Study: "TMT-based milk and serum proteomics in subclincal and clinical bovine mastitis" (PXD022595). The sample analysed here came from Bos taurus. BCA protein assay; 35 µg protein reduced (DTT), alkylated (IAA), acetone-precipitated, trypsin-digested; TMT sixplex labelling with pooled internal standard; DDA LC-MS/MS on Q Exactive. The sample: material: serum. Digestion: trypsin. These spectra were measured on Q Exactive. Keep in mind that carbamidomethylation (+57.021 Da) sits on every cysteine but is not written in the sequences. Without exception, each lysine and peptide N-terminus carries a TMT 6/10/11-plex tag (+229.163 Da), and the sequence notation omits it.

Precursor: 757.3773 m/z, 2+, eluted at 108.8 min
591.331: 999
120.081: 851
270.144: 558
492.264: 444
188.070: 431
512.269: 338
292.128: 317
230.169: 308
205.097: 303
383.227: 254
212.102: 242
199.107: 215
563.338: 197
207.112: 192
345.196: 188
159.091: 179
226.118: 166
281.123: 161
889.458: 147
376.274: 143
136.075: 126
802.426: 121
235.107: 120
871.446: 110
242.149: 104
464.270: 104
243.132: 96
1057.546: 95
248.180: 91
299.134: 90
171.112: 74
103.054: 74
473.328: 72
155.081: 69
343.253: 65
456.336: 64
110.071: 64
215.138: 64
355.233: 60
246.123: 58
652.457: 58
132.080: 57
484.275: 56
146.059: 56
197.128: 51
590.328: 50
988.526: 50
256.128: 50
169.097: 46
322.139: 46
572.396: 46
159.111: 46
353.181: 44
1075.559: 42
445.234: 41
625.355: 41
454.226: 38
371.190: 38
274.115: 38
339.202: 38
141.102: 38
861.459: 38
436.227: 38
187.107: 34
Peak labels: b3 = 591.331; immonium F = 120.081; b2 = 492.264; y2 = 292.128; whole tag = 230.169; y1 = 205.097; internal PN = 212.102; a3 = 563.338; internal SF-CO = 207.112; b1 = 345.196; immonium W = 159.091; internal PNS-H2O = 281.123; b6 = 889.458; b5 = 802.426; internal SF = 235.107; b6-H2O = 871.446; a2 = 464.270; b8-H2O = 1057.546; internal PNS = 299.134; internal VP = 197.128; b7 = 988.526; internal SV-H2O = 169.097; internal SFS = 322.139; internal SV-CO = 159.111; b8 = 1075.559; y2-H2O = 274.115; a6 = 861.459; internal SV = 187.107
Match: DFVPNSVSFSW (0.99)
Chemical formula: C69[13C]4H101N14[15N]O20
Error: -3.4 ppm
Matched intensity: 59%
Bonds covered: 9 of 10
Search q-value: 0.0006
Termini: one end was not made by the enzyme
Stretches of unproven order: P4-N5